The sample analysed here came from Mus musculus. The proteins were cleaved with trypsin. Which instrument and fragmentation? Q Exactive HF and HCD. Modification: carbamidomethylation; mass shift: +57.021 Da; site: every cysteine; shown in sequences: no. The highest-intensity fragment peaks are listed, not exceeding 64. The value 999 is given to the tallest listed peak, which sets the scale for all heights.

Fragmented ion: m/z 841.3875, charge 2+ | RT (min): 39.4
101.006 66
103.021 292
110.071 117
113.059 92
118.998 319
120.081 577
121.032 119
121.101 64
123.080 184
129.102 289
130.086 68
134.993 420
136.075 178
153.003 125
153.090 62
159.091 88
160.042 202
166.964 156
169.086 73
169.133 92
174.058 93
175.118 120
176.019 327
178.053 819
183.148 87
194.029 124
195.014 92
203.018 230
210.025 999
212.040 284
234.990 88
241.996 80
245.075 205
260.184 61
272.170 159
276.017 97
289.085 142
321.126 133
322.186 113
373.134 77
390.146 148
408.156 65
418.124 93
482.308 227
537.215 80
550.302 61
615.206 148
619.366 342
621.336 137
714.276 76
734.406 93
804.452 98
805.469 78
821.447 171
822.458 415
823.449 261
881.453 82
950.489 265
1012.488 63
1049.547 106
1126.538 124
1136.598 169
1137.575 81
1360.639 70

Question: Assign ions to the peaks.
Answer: y1 +R (175.118), y2 +F (322.186), y4 +EV (550.302), y5 +A (621.336), y6 +I (734.406), y7 +S (821.447), y8 +E (950.489), y9 +V (1049.547), y10 +S (1136.598), b1 +(ac)-M (174.058), b2 +D (289.085), b3 +E (418.124), b5-H2O (615.206), b6-H2O (714.276), int(DEQ) (373.134), Imm-F (120.081)

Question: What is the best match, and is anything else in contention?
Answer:
- (ac)-MDEQSVESIAEVFR: probable, 90%

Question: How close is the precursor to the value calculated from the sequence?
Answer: The theoretical value, m/z 841.3905, yields a relative error of -3.6 ppm.

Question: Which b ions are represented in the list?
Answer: b1, b2 and b3.

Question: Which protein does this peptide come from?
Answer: E3 ubiquitin-protein ligase TRIM37 (Trim37, Q6PCX9), residues 1 to 14.

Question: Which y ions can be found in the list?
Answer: y1, y2, y4, y5, y6, y7, y8, y9 and y10.